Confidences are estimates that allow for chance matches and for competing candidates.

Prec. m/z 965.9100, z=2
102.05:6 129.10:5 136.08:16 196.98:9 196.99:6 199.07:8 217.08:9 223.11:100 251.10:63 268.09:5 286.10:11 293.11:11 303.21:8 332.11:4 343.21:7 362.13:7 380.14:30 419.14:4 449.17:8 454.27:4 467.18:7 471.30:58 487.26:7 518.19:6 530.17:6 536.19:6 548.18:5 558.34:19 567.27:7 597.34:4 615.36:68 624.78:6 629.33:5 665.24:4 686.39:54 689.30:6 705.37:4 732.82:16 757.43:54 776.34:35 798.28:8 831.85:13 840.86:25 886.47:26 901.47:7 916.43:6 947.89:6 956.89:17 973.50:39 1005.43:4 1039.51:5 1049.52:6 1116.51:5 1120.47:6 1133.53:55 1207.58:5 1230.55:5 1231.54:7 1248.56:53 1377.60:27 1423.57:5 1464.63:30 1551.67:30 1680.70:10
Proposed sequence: SYESSEDC(cam)SEAAGSPARK, probability 90%
Modified residues: carbamidomethylation on C8 | Elemental formula: C76H119N23O34S | Calculated mass: 1929.8010 Da | Precursor error: +2.3 ppm | Intensity explained: 90% | Protein: RNA demethylase ALKBH5 (ALKBH5, Q6P6C2) | Position in protein: 371-388 | Organism: Homo sapiens | Residues the ladder does not order: S1-Y2, P15-A16, R17-K18
Labelled peaks: 303.21 y2, 471.30 y4, 558.34 y5, 615.36 y6, 686.39 y7, 757.43 y8, 886.47 y9, 973.50 y10, 487.26 y10^2, 1133.53 y11, 567.27 y11^2, 1248.56 y12, 624.78 y12^2, 1377.60 y13, 689.30 y13^2, 1464.63 y14, 732.82 y14^2, 1551.67 y15, 776.34 y15^2, 1680.70 y16, 840.86 y16^2, 251.10 b2, 380.14 b3, 467.18 b4, 798.28 b7, 129.10 y1-18, 454.27 y4-17, 597.34 y6-18, 1116.51 y11-17, 1230.55 y12-18, 1231.54 y12-17, 831.85 y16-18^2, 362.13 b3-18, 449.17 b4-18, 536.19 b5-18, 665.24 b6-18, 223.11 a2, 956.89 parent-18^2, 199.07 internal ES-18, 217.08 internal ES, 293.11 internal YE, 332.11 internal SED, 419.14 internal SSED, 102.05 imm. E, 136.08 imm. Y

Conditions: The biological source of the sample is Homo sapiens. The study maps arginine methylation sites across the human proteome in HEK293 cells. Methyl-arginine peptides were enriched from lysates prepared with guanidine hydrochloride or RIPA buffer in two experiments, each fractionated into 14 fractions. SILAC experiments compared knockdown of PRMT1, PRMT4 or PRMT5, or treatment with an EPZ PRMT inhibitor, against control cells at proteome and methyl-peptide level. Sample conditions: strain: HEK293; material: cells; extract: total proteome; method: SILAC labelling; fraction: 05. Enzyme: trypsin. Precursor fragmentation: HCD.